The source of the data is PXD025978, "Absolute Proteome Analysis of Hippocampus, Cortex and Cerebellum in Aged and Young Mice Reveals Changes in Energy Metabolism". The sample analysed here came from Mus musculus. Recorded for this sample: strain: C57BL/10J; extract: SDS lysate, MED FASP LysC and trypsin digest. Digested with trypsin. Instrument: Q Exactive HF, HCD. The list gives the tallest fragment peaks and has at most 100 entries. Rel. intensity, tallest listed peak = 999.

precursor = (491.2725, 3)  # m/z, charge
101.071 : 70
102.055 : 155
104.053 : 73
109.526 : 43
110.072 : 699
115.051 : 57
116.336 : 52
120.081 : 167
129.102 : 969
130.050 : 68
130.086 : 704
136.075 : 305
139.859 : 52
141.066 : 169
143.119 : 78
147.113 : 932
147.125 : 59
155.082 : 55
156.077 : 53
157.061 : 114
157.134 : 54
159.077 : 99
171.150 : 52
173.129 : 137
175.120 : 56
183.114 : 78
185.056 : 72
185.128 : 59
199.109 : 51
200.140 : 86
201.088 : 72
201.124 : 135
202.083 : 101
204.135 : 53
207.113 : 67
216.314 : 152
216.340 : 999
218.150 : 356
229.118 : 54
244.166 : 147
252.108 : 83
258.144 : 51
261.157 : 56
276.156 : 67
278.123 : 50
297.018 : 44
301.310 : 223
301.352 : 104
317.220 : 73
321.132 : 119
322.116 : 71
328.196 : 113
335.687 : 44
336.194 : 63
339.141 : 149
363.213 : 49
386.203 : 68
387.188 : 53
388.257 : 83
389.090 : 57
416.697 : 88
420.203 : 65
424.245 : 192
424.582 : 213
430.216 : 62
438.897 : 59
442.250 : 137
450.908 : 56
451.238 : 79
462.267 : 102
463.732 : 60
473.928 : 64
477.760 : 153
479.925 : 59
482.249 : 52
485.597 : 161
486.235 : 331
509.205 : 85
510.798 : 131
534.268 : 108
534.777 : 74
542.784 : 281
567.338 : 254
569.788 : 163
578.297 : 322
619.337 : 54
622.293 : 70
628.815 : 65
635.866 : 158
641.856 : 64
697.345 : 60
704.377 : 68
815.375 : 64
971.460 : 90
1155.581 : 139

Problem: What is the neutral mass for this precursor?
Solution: 1470.796 Da. Working: subtract the proton mass 1.00728 from the m/z, then multiply by 3.

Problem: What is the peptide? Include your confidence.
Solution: SNHLYREAIAVAK
Probability: 0.99

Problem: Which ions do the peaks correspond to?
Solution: 147.113 (y1 +K), 218.150 (y2 +A), 317.220 (y3 +V), 388.257 (y4 +A), 510.798 (y9^2), 567.338 (y10^2 +L), 635.866 (y11^2 +H), 424.245 (y11^3), 202.083 (b2 +SN), 339.141 (b3 +H), 386.203 (b6^2 +LYR), 971.460 (b8 +EA), 486.235 (b8^2), 542.784 (b9^2 +I), 1155.581 (b10 +A), 578.297 (b10^2), 129.102 (y1-H2O), 130.086 (y1-NH3), 200.140 (y2-H2O), 201.124 (y2-NH3), 185.056 (b2-NH3), 321.132 (b3-H2O), 322.116 (b3-NH3), 534.268 (b9-NH3^2), 569.788 (b10-NH3^2), 485.597 (precursor-NH3^3), 157.134 (int(AI-CO)), 185.128 (int(AI)), 201.088 (int(EA)), 252.108 (int(NH)), 102.055 (imm E), 110.072 (imm H), 136.075 (imm Y), 424.582 (y11^3+i)